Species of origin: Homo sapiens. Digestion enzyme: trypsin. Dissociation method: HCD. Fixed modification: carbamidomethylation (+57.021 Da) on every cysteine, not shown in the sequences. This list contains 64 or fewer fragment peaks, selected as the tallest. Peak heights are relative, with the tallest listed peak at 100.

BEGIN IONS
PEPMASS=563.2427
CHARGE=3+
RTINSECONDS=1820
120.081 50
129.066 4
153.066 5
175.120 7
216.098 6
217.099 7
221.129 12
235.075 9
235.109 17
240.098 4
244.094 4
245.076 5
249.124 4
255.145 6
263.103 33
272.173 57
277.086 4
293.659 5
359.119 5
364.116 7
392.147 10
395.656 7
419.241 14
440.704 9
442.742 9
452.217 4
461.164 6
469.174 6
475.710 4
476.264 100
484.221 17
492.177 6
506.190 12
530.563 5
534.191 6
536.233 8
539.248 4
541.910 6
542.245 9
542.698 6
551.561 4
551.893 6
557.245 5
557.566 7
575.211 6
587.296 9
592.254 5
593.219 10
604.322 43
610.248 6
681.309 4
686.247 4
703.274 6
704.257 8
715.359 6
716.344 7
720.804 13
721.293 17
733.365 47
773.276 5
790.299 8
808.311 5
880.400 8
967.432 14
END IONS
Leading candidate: FDENSQSM[Oxidation]EQGFPR (prob. 99%)
Mods: oxidation on M8; Molecular formula: C70H102N20O27S; Theoretical neutral mass: 1686.6944 Da; Mass error: +7.0 ppm; Intensity explained: 78%; Bond coverage: 12 of 13; Species: Homo sapiens; Precursor neutral mass: 1686.706 Da; Order not fixed by the main ion series: F1-D2
Labelled peaks: 476.26: y(4), 272.17: y(2), 120.08: imm(F), 733.37: y(6), 604.32: y(5), 263.10: b(2), 235.11: a(2), 484.22: y(8) 2+, 419.24: y(3), 967.43: y(8), 506.19: b(4), 593.22: b(5), 392.15: b(3), 587.30: y(5)-NH3, 542.25: prec-CH4SO 3+ isotope, 440.70: y(7) 2+, 235.08: int SM[Oxidation], 880.40: y(7), 790.30: b(7)-H2O, 704.26: b(6)-NH3, 364.12: int SM[Oxidation]E, 175.12: y(1), 557.57: prec-NH3 3+, 716.34: y(6)-NH3, 703.27: b(6)-H2O, 255.15: y(2)-NH3, 541.91: prec-CH4SO 3+, 216.10: int SQ, 715.36: y(6)-H2O, 492.18: int QSM[Oxidation]E, 575.21: b(5)-H2O, 245.08: int DE, 808.31: b(7), 359.12: int DEN, 539.25: y(9)-H2O 2+, 244.09: int EN, 277.09: int M[Oxidation]E, 452.22: y(8)-CH4SO 2+, 475.71: y(8)-NH3 2+